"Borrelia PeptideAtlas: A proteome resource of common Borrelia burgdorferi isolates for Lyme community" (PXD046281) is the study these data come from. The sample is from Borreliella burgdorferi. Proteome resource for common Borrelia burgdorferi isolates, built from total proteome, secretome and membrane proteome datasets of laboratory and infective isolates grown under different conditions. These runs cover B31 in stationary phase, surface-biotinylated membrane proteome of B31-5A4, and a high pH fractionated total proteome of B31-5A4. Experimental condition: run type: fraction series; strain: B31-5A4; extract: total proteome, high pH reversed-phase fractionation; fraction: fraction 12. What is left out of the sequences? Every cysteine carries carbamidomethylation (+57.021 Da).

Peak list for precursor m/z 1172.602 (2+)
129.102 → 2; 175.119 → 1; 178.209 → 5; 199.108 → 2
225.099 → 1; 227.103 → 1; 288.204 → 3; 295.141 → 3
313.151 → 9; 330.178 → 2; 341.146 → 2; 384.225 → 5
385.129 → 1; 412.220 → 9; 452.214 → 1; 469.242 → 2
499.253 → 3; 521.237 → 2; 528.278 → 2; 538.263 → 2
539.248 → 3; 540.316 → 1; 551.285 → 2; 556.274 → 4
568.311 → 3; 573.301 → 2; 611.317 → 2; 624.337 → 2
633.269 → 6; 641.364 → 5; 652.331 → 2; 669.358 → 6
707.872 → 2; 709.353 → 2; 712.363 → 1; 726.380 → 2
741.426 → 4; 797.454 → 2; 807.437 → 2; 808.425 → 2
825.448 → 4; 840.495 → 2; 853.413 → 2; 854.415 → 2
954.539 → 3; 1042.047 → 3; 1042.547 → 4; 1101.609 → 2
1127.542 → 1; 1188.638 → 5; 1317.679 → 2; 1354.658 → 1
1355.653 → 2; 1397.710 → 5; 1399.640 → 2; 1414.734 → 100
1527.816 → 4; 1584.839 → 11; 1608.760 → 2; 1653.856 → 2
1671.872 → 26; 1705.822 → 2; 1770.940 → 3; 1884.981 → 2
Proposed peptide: no peptide assigned
Measured neutral mass: 2343.189 Da